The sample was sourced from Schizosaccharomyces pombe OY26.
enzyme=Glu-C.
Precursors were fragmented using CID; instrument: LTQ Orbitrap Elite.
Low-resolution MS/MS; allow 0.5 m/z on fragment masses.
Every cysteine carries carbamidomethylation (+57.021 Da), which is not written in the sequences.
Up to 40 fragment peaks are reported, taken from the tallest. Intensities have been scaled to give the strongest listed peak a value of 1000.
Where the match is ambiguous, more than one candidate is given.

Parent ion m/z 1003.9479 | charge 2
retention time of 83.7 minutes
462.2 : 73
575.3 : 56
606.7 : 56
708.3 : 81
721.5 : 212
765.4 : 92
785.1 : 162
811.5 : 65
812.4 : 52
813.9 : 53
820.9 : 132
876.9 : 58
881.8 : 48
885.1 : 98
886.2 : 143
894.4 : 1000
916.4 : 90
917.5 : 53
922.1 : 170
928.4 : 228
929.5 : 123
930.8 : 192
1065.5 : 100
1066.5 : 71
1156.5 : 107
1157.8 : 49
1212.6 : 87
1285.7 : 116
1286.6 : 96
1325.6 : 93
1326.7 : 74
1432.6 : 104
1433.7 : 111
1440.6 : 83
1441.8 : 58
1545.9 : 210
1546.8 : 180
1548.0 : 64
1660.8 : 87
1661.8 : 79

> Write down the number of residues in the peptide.
Residue count: 18.

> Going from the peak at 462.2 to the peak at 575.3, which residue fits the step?
The spacing comes out at 113.1. That corresponds to leucine or isoleucine (L/I), residue mass 113.1.

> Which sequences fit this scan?
GYPGARYYGGNEFIDQAE, 99%

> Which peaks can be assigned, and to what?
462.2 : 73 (y4+)
575.3 : 56 (y5+)
606.7 : 56 (?)
708.3 : 81 (?)
721.5 : 212 (?)
765.4 : 92 (b7+)
785.1 : 162 (?)
811.5 : 65 (?)
812.4 : 52 (?)
813.9 : 53 (?)
820.9 : 132 (?)
876.9 : 58 (?)
881.8 : 48 (?)
885.1 : 98 (y16-H2O++)
886.2 : 143 (?)
894.4 : 1000 (y16++)
916.4 : 90 (?)
917.5 : 53 (?)
922.1 : 170 (?)
928.4 : 228 (b8+)
929.5 : 123 (b8+ 13C)
930.8 : 192 (?)
1065.5 : 100 (?)
1066.5 : 71 (?)
1156.5 : 107 (b11+)
1157.8 : 49 (?)
1212.6 : 87 (?)
1285.7 : 116 (b12+)
1286.6 : 96 (b12+ 13C)
1325.6 : 93 (?)
1326.7 : 74 (?)
1432.6 : 104 (b13+)
1433.7 : 111 (b13+ 13C)
1440.6 : 83 (?)
1441.8 : 58 (?)
1545.9 : 210 (b14+)
1546.8 : 180 (b14+ 13C)
1548.0 : 64 (?)
1660.8 : 87 (b15+)
1661.8 : 79 (b15+ 13C)

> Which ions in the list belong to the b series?
b7, b8, b11, b12, b13, b14 and b15.

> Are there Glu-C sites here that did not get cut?
1 left uncut: after E12.

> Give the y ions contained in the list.
y4, y5 and y16.